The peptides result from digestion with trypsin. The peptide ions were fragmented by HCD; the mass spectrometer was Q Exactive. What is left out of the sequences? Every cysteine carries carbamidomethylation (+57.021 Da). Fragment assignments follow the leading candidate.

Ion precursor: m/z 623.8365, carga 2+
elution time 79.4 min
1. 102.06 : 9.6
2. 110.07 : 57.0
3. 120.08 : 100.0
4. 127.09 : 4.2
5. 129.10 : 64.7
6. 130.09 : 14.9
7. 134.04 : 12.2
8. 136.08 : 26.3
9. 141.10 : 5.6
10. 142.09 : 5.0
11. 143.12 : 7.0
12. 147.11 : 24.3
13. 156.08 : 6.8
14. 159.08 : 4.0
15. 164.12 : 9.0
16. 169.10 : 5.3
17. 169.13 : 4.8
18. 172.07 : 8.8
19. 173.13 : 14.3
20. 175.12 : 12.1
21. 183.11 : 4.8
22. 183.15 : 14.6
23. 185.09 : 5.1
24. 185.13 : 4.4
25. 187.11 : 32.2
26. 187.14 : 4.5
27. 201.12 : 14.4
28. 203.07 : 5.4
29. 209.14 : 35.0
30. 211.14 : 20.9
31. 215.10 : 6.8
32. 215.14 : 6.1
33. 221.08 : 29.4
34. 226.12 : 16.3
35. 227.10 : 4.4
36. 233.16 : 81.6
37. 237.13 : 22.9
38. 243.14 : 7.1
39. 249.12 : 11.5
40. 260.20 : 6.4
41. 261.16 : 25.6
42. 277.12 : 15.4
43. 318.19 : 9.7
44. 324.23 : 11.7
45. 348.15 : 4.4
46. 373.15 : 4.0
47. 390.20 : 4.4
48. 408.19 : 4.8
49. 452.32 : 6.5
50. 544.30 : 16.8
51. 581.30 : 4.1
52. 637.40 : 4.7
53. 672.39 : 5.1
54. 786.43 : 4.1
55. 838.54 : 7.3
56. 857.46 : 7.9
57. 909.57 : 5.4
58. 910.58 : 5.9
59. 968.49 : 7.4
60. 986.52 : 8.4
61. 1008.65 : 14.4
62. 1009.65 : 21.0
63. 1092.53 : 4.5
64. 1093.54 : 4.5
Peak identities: 134.04 y1; 221.08 y2; 544.30 y5; 672.39 y6; 786.43 y7; 857.46 y8; 986.52 y9; 261.16 b2; 390.20 b3; 203.07 y2-H2O; 233.16 a2; 324.23 internal PLL; 348.15 internal FEA; 452.32 internal KPLL; 102.06 imm. E; 120.08 imm. F
Ranked matches:
1. IFEANKPLLSD	almost certain, 99%
PTMs: none; Calculated mass: 1245.6605 Da; Precursor error: -1.6 ppm; Bonds covered: 7 of 10; Peptide ends: one end was not made by the enzyme; Order not fixed by the main ion series: I1-F2, P7-L9